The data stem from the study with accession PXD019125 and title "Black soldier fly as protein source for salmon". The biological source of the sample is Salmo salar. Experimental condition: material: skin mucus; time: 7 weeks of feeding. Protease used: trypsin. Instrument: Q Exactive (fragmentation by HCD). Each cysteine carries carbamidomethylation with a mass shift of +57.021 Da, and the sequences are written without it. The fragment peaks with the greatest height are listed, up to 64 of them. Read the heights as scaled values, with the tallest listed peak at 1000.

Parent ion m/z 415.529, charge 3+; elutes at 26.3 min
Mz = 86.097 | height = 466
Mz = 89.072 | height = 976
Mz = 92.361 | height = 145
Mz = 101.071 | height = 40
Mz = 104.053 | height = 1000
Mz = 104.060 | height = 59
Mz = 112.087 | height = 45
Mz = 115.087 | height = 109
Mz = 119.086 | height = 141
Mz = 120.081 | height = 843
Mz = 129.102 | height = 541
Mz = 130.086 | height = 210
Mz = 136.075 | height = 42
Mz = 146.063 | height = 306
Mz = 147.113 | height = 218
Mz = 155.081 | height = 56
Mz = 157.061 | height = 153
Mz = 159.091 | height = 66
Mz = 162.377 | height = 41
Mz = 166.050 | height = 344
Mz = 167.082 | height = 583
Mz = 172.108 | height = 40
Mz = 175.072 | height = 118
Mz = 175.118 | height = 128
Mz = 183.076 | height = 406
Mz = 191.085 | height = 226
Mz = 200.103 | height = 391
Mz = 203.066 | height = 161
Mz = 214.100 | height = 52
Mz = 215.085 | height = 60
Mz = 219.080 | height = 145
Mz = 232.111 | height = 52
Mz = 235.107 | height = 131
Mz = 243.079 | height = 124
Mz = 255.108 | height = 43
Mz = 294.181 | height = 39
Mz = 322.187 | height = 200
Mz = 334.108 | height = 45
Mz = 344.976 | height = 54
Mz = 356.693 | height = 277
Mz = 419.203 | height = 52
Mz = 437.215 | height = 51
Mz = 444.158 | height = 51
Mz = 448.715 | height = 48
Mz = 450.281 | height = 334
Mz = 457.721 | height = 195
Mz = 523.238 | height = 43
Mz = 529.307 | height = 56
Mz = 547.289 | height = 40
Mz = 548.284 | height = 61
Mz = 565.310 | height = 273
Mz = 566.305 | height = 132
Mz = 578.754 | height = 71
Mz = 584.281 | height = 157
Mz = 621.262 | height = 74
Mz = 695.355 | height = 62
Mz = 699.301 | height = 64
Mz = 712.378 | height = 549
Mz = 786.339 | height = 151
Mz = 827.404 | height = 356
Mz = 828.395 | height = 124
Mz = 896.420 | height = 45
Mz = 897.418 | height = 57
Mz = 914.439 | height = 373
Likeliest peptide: AQMSDFDRFK
Reliability: secure
Modified residues: none | Molecular formula: C54H81N15O17S | Calculated mass: 1243.5656 Da | Backbone bonds with an ion: 8 of 9 | Measured neutral mass: 1243.565 Da
Identified fragments:
- y1 +K, 147.113
- y2 +F, 294.181
- y3 +R, 450.281
- y4 +D, 565.310
- y5 +F, 712.378
- y5++, 356.693
- y6 +D, 827.404
- y7 +S, 914.439
- y7++, 457.721
- y8++ +M, 523.238
- b2 +AQ, 200.103
- y1-H2O, 129.102
- y1-NH3, 130.086
- y4-NH3, 548.284
- y5-NH3, 695.355
- y7-H2O, 896.420
- y7-NH3, 897.418
- y7-H2O++, 448.715
- y9-NH3++, 578.754
- b2-NH3, 183.076
- a2, 172.108
- int. SD-CO, 175.072
- int. MS-CO, 191.085
- int. SD, 203.066
- int. MS, 219.080
- int. MSD, 334.108
- int. FDR, 419.203
- immonium Q, 101.071
- immonium M, 104.053
- immonium R-NH3, 112.087
- immonium F, 120.081